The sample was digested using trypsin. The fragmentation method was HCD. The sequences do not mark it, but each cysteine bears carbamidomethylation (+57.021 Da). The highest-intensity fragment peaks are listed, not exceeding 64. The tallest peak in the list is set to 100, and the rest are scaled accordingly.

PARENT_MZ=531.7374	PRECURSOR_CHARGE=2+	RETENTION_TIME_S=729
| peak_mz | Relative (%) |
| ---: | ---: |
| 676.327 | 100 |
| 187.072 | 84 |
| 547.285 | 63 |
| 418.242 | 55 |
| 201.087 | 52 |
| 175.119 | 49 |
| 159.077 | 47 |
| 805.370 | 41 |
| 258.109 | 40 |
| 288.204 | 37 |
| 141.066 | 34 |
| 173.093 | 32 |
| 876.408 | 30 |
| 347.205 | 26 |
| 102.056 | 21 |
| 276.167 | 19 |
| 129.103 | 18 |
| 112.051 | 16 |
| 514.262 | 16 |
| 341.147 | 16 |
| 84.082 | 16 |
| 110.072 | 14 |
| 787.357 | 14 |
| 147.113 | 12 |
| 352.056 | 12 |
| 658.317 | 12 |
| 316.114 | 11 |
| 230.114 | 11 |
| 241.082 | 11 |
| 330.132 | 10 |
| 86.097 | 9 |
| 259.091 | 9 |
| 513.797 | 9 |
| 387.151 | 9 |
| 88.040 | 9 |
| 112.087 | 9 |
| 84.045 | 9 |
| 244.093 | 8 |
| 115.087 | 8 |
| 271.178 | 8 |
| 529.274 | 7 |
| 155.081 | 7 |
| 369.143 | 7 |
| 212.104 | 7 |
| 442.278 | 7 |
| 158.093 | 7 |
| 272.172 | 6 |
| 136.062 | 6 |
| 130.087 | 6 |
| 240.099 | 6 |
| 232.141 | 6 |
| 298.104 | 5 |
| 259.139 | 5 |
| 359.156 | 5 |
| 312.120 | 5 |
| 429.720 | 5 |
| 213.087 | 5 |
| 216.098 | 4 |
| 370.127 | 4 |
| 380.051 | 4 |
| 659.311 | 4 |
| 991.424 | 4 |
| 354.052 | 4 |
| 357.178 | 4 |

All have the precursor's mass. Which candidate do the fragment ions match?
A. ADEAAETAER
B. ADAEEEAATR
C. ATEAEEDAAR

ADAEEEAATR, listed as B. Looking at matched b and y ions, we get 7 for A, 11 for B and 3 for C.

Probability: 99%
Assigned peaks: 84.045: immonium E-H2O; 88.040: immonium D; 102.056: immonium E; 112.087: immonium R-NH3; 155.081: internal AT-H2O; 158.093: y1-NH3; 159.077: a2; 173.093: internal AT; 175.119: y1; 187.072: b2; 201.087: internal AE; 230.114: a3; 240.099: b3-H2O; 241.082: internal EE-H2O; 258.109: b3; 259.091: internal EE; 259.139: y2-NH3; 276.167: y2; 298.104: internal DAE-H2O; 312.120: internal AEE-H2O; 316.114: internal DAE; 330.132: internal AEE; 347.205: y3; 359.156: a4; 369.143: b4-H2O; 387.151: b4; 418.242: y4; 529.274: y5-H2O; 547.285: y5; 658.317: y6-H2O; 676.327: y6; 787.357: y7-H2O; 805.370: y7; 876.408: y8